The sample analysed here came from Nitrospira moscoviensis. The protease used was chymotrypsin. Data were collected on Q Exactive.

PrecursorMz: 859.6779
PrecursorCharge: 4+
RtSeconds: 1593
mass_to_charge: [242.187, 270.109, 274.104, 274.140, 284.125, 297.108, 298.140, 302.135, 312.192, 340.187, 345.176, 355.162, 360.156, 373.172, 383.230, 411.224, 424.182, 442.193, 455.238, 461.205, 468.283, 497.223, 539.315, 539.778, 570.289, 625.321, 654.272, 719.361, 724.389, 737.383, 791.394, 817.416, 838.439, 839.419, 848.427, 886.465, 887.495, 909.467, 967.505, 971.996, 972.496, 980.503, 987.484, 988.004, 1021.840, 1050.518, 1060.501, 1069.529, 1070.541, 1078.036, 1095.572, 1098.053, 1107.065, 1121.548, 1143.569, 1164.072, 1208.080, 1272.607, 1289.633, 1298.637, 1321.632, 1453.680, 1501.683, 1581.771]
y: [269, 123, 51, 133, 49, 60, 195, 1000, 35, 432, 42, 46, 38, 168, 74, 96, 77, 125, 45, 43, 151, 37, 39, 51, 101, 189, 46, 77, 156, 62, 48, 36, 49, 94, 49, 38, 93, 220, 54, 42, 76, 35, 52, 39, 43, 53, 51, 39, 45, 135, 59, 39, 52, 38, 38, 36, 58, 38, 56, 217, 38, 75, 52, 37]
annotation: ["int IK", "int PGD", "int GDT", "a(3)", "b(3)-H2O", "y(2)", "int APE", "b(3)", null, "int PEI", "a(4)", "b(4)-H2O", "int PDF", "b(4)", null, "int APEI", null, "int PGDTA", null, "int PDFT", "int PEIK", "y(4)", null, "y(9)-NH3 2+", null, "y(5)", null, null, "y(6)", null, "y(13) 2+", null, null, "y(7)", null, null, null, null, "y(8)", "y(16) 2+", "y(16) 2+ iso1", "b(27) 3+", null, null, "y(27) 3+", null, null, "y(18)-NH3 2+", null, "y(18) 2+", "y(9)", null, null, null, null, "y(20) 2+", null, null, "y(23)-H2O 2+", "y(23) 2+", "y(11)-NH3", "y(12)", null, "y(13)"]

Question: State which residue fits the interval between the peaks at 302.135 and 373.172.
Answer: Here the gap is 71.037, a match for alanine (A) with its residue mass of 71.037.

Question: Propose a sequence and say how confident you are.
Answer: SDVAPEIKPGDTAPDFTLKDQDQKDVKLSDY - high

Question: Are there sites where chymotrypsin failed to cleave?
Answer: Missed cleavages: 3; C-terminal to F16, L18 and L28.

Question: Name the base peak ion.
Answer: The identity of the m/z 302.135 peak is b(3): the first 3 residues (SDV), charge 1+.

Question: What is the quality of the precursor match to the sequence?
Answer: Against the calculated m/z of 859.6755, the error is +2.8 ppm.